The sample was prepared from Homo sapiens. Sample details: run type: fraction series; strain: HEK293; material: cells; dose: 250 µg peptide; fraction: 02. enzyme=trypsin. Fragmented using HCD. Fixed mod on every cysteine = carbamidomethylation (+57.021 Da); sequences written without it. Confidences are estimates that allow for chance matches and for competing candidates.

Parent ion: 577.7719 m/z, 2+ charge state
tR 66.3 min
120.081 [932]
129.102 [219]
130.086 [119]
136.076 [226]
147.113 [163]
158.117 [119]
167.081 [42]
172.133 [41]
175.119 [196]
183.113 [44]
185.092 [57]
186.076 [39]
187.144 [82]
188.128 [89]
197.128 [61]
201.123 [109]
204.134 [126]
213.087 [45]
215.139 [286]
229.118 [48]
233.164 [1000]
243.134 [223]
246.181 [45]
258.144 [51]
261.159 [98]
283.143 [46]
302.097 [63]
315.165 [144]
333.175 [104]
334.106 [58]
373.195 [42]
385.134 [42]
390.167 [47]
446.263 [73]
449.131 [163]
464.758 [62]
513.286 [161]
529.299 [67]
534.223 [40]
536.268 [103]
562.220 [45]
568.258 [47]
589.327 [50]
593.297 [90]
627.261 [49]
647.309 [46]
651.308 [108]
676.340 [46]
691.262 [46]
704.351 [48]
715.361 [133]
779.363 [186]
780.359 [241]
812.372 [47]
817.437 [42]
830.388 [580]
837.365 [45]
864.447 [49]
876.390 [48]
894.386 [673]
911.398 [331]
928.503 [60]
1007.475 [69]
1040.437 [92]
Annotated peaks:
ion	m/z
y(1) +K	147.113
y(2) +G	204.134
y(3) +E	333.175
y(4) +I	446.263
y(5) +M[Oxidation]	593.297
y(7) +GE	779.363
y(8) +D	894.386
y(9) +I	1007.475
b(2) +FI	261.159
y(1)-18	129.102
y(1)-17	130.086
y(3)-18	315.165
y(5)-64	529.299
y(7)-64	715.361
y(8)-64	830.388
y(8)-18	876.390
b(6)-18	691.262
a(2)	233.164
internal ID-28	201.123
internal IE-28	215.139
internal ID	229.118
internal IE	243.134
internal DGE	302.097
internal GEM[Oxidation]	334.106
internal EM[Oxidation]I	390.167
internal DGEM[Oxidation]	449.131
imm(F)	120.081
Likeliest peptide: FIDGEM[Oxidation]IEGK
Confidence: 0.99
Modifications: oxidation on M6; Explained intensity: 66%; Bonds covered: 8 of 9; Species: Homo sapiens; Neutral mass: 1153.529 Da